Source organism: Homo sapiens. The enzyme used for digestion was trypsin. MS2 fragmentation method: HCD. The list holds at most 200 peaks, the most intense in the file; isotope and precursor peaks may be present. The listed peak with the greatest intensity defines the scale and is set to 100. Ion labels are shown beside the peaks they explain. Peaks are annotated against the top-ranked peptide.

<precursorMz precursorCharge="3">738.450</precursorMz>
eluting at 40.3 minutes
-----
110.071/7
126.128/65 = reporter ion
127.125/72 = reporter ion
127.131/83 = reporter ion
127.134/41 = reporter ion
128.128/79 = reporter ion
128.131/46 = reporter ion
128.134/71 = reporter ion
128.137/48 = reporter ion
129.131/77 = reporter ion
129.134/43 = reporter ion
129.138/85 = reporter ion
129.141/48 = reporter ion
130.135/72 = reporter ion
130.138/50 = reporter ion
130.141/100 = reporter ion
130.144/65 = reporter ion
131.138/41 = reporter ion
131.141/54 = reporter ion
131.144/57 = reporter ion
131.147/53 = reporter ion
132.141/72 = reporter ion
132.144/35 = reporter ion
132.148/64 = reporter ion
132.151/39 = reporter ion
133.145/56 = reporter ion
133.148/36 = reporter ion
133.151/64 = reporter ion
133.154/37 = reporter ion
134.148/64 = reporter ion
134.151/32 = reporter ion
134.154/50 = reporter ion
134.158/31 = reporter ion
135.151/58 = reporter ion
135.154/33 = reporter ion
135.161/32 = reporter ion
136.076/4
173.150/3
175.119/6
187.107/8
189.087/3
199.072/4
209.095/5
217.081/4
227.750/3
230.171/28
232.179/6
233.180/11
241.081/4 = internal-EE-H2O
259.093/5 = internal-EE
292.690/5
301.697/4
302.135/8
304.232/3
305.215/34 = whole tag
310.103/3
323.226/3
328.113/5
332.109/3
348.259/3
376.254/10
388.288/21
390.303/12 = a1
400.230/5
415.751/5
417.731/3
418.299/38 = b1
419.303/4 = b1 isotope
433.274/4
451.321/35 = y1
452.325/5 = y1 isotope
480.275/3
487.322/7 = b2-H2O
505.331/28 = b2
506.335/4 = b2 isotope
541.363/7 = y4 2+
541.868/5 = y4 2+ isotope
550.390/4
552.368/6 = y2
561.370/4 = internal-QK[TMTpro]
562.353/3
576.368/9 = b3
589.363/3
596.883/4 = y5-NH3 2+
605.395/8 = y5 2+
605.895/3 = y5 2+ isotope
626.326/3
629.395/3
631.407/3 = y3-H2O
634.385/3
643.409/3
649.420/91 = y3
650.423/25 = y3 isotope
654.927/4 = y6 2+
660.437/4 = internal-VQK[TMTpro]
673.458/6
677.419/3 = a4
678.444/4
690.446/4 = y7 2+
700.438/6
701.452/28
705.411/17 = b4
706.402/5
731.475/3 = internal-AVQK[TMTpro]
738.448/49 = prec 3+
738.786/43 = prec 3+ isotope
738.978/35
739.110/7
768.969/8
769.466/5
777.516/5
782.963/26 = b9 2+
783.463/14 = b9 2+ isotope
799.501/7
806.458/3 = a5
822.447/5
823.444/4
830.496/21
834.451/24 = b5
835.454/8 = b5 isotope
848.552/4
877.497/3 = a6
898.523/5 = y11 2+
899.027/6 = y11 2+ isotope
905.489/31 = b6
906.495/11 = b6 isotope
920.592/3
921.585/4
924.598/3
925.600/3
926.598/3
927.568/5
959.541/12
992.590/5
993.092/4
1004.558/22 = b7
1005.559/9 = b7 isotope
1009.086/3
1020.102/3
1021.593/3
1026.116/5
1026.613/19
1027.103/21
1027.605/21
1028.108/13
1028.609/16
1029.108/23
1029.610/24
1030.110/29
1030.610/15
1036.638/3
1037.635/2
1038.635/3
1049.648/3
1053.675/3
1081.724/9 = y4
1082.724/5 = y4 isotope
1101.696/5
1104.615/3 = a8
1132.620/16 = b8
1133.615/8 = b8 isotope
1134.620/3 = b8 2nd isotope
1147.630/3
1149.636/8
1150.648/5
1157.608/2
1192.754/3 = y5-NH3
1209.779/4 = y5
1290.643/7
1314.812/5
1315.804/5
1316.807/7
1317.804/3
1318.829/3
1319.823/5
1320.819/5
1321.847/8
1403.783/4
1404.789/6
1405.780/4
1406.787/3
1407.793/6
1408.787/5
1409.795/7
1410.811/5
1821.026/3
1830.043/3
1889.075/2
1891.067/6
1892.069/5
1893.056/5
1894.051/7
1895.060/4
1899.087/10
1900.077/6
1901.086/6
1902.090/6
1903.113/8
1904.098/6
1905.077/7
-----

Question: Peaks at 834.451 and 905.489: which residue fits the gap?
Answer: That is a gap of 71.038, so it matches alanine (A) (residue mass 71.037).

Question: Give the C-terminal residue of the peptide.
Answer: K, lysine.

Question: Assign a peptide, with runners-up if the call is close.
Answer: {"[TMTpro]-LSAEEAVQK[TMTpro]PTK[TMTpro]": "99%"}

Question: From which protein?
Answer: Neurobeachin-like protein 1 (NBEAL1, Q6ZS30), residues 2285 to 2296.

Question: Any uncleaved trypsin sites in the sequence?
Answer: Zero.

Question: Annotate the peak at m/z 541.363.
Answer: The peak at m/z 541.363 is the ion y4 2+, which here means the last 4 residues (KPTK), charge 2+.